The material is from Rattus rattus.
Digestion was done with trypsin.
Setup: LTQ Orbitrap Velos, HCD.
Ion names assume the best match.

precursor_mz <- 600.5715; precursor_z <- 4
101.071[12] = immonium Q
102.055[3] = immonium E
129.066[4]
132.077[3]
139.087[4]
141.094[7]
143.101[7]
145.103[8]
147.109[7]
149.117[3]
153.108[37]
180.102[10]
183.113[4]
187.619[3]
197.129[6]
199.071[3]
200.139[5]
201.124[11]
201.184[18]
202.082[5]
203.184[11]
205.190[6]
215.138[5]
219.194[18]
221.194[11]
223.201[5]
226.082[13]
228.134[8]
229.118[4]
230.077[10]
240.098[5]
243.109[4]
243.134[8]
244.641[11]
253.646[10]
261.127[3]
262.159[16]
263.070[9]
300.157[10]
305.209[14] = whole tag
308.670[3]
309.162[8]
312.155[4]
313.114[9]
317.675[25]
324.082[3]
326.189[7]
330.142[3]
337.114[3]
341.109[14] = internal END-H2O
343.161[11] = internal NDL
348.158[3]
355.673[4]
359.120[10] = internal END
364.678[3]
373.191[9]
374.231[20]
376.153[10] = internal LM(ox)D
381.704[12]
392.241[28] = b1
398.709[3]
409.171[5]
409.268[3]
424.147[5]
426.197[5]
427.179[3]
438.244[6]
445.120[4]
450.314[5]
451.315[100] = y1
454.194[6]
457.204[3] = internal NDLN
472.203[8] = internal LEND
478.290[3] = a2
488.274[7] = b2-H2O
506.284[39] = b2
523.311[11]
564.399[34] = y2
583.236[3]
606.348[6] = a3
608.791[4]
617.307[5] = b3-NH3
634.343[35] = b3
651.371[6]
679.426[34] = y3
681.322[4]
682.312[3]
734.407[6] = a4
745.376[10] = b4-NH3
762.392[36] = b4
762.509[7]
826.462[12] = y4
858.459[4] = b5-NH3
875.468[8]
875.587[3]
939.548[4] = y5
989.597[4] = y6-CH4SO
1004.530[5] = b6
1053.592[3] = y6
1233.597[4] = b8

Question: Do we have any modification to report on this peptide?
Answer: Yes - an iTRAQ 8-plex tag on the N-terminus, oxidation on M12 and an iTRAQ 8-plex tag on K15.

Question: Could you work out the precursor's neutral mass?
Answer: That works out to 2398.257 Da: (m/z − 1.00728) × 4.

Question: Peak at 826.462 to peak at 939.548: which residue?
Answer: They sit 113.086 apart, and that matches leucine or isoleucine (L/I) (residue mass 113.084).

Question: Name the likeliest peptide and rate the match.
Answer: (itraq8)-SNQQLENDLNLM(ox)DIK(itraq8)
Estimated confidence: almost certain, 99%

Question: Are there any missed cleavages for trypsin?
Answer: No, none.

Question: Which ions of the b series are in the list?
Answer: b1, b2, b3, b4, b6 and b8.